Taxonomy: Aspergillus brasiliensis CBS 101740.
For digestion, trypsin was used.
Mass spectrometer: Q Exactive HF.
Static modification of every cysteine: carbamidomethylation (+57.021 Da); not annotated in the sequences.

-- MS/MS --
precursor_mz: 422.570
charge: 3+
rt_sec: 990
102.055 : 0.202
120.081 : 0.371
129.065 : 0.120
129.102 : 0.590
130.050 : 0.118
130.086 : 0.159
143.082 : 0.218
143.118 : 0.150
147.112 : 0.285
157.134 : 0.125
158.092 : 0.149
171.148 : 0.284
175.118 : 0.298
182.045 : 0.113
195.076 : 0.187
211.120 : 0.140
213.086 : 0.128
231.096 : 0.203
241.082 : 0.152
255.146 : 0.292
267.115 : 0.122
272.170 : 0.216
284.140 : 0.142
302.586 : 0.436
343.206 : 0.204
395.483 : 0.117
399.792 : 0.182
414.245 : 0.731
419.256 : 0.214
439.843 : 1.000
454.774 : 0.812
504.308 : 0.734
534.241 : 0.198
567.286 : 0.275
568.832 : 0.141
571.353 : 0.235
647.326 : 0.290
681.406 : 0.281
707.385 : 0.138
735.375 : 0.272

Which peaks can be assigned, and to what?
mz,ion
175.118,y(1) +R
272.170,y(2) +P
343.206,y(3) +A
414.245,y(4) +A
681.406,y(7) +PAV
419.256,y(8)++ +R
454.774,y(9)++ +A
504.308,y(10)++ +V
568.832,y(11)++ +E
158.092,y(1)-NH3
255.146,y(2)-NH3
241.082,b(2)-H2O
567.286,b(5)-H2O
735.375,b(7)-H2O
102.055,a(1)
231.096,a(2)
143.082,int. AA

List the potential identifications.
EEVARPAVAAPR
Estimated probability: 0.99
Close rivals: none found

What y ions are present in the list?
y1, y2, y3, y4, y7, y8, y9, y10 and y11.

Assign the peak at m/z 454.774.
mz=454.774; ion=y(9)++; description=the last 9 residues (ARPAVAAPR), charge 2+

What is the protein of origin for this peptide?
Eukaryotic translation initiation factor 3 subunit C (NIP1, A0A1L9UYV2), residues 200 to 211.

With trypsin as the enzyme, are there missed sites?
The peptide contains none.